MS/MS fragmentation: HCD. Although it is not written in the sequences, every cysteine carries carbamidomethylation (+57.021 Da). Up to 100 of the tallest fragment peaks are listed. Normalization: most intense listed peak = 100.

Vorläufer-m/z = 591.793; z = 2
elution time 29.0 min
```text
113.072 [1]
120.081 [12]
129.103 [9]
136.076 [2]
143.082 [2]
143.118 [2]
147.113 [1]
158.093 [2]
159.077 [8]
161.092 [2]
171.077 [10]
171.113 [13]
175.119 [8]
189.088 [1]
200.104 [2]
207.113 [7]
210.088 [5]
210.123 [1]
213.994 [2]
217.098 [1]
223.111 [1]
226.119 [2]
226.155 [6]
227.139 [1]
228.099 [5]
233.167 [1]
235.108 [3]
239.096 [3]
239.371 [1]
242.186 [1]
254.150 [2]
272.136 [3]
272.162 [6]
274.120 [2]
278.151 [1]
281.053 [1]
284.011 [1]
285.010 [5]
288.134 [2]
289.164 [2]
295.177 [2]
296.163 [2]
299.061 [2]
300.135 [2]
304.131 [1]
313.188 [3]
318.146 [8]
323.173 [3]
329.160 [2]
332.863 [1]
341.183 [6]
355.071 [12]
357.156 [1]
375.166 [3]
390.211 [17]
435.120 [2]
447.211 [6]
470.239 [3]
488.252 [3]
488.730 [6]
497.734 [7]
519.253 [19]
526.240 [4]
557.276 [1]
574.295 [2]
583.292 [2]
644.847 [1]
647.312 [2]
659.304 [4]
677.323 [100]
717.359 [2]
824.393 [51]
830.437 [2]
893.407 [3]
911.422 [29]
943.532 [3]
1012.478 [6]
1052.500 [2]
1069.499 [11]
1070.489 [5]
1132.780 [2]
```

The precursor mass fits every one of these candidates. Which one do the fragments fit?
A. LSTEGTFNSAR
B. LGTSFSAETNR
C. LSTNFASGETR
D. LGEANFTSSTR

Chosen: B (LGTSFSAETNR).

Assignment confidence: very high
Fragment ions:
* 175.119 = y1
* 289.164 = y2
* 390.211 = y3
* 519.253 = y4
* 677.323 = y6
* 824.393 = y7
* 911.422 = y8
* 1012.478 = y9
* 1069.499 = y10
* 171.113 = b2
* 272.162 = b3
* 158.093 = y1-NH3
* 272.136 = y2-NH3
* 893.407 = y8-H2O
* 447.211 = y8-H2O^2+
* 497.734 = y9-H2O^2+
* 526.240 = y10-H2O^2+
* 254.150 = b3-H2O
* 341.183 = b4-H2O
* 488.252 = b5-H2O
* 143.118 = a2
* 159.077 = internal-GT
* 161.092 = internal-TS-CO
* 171.077 = internal-TS-H2O
* 189.088 = internal-TS
* 207.113 = internal-SF-CO
* 217.098 = internal-SF-H2O
* 235.108 = internal-SF
* 120.081 = Imm-F